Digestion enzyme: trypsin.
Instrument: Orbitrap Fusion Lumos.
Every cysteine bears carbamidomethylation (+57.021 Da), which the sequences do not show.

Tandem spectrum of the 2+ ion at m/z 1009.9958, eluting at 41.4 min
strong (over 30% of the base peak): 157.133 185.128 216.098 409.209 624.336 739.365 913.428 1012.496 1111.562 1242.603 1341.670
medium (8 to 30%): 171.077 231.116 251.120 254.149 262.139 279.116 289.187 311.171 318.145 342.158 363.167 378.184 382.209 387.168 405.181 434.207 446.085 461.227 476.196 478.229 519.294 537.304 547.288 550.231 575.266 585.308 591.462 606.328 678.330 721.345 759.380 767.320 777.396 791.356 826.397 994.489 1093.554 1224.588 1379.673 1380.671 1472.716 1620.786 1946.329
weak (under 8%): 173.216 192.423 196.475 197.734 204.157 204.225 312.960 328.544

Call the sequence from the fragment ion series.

In neutral form, the 2+ precursor at m/z 1009.9958 has a mass of 2017.977 Da.

With water plus a proton (19.018) as the starting point, the y ladder from the C-terminus reads:
y2 262.139: +243.121 = a gap, perhaps D + K, or R + S
y3 409.209: +147.070 = F
y4 537.304: +128.095 = K
y5 624.336: +87.032 = S
y6 739.365: +115.029 = perhaps D
y7 826.397: +87.032 = S
y8 913.428: +87.031 = S
y9 1012.496: +99.068 = V
y10 1111.562: +99.066 = V
y11 1242.603: +131.041 = M
y12 1341.670: +99.067 = V
y13 1472.716: +131.046 = M
From the end of the y ladder to the whole peptide (MH+): 546.27 = a gap, left open

The b ions, taken from the N-terminus, build up from a proton (1.007):
b2 185.128: +184.121 = a gap, perhaps A + L/I
b? 547.288: +362.160 = a gap, left open
b? 678.330: +131.042 = M
b? 777.396: +99.066 = V

What the steps support is [184.121][362.160]MVMVVSS[115.029]SKF[243.121]; they leave the rest open.

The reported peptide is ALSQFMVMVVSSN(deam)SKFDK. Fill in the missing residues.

AL accounts for the 184.121 gap (calc. 184.121).
SQF accounts for the 362.160 gap (calc. 362.159).
N(deam) accounts for the 115.029 gap (calc. 115.027).
DK accounts for the 243.121 gap (calc. 243.122).
Whole peptide: calculated 2017.985 Da, measured 2017.977.

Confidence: high, 99%
Fragment matches:
157.133	a(2)
185.128	b(2)
216.098	int SQ
231.116	int MV
251.120	int FM-CO
254.149	b(3)-H2O
262.139	y(2)
279.116	int FM
363.167	int SQF
378.184	int FMV
382.209	b(4)-H2O
409.209	y(3)
461.227	int MVMV
478.229	int N(deam)SKF
519.294	y(4)-H2O
537.304	y(4)
547.288	b(5)
606.328	y(5)-H2O
624.336	y(5)
678.330	b(6)
739.365	y(6)
759.380	b(7)-H2O
777.396	b(7)
826.397	y(7)
913.428	y(8)
994.489	y(9)-H2O
1012.496	y(9)
1093.554	y(10)-H2O
1111.562	y(10)
1224.588	y(11)-H2O
1242.603	y(11)
1341.670	y(12)
1472.716	y(13)